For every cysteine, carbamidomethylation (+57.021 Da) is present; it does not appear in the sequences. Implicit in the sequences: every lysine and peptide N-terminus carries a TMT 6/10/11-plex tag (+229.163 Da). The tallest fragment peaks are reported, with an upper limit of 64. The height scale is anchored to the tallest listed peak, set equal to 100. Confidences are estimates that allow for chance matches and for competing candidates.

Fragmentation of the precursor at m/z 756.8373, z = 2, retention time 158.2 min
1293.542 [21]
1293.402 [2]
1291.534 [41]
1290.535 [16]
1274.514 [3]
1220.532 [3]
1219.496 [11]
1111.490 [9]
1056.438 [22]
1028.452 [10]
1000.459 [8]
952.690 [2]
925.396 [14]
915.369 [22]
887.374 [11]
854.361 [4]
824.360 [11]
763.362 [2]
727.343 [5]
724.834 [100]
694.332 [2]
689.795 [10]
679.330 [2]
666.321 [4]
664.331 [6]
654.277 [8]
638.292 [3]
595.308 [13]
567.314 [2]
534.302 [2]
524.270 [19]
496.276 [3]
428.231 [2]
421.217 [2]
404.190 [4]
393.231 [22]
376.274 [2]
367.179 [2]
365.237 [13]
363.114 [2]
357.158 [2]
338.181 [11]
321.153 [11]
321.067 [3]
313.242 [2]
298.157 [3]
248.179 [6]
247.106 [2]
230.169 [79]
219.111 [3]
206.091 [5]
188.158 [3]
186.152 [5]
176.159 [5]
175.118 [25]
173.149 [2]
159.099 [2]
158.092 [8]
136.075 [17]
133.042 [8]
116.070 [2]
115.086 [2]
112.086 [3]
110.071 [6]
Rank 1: YMACCLM(+15.99)YR - confident
Chemical formula: C61[13C]4H102N15[15N]O17S4 | Monoisotopic mass: 1511.6596 Da | Intensity explained: 68% | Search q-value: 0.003 | Observed mass: 1511.660 Da | Order not fixed by the main ion series: none
Assigned peaks:
1293.542 [21] = none
1293.402 [2] = none
1291.534 [41] = none
1290.535 [16] = none
1274.514 [3] = none
1220.532 [3] = none
1219.496 [11] = none
1111.490 [9] = b_7-CH4SO
1056.438 [22] = y_8-CH4SO
1028.452 [10] = b_6
1000.459 [8] = a_6
952.690 [2] = none
925.396 [14] = y_7-CH4SO
915.369 [22] = b_5
887.374 [11] = a_5
854.361 [4] = y_6-CH4SO
824.360 [11] = none
763.362 [2] = none
727.343 [5] = none
724.834 [100] = parent-CH4SO(2+)
694.332 [2] = y_5-CH4SO
689.795 [10] = none
679.330 [2] = none
666.321 [4] = none
664.331 [6] = none
654.277 [8] = none
638.292 [3] = none
595.308 [13] = b_3
567.314 [2] = a_3
534.302 [2] = y_4-CH4SO
524.270 [19] = b_2
496.276 [3] = a_2
428.231 [2] = none
421.217 [2] = y_3-CH4SO
404.190 [4] = none
393.231 [22] = b_1
376.274 [2] = none
367.179 [2] = none
365.237 [13] = a_1
363.114 [2] = int. MAC
357.158 [2] = none
338.181 [11] = y_2
321.153 [11] = y_2-NH3
321.067 [3] = none
313.242 [2] = none
298.157 [3] = none
248.179 [6] = none
247.106 [2] = none
230.169 [79] = cleaved tag
219.111 [3] = none
206.091 [5] = none
188.158 [3] = none
186.152 [5] = none
176.159 [5] = none
175.118 [25] = y_1
173.149 [2] = none
159.099 [2] = none
158.092 [8] = y_1-NH3
136.075 [17] = imm. Y
133.042 [8] = imm. C(cam)
116.070 [2] = none
115.086 [2] = none
112.086 [3] = imm. R-NH3
110.071 [6] = none

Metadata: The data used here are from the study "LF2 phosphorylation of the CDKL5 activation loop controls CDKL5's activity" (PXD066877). In terms of species, the sample is from Chlamydomonas reinhardtii. Recorded for this sample: method: TMT 6-plex, Q Exactive Plus. Peptides were generated by digestion with trypsin. The experiment used HCD for fragmentation.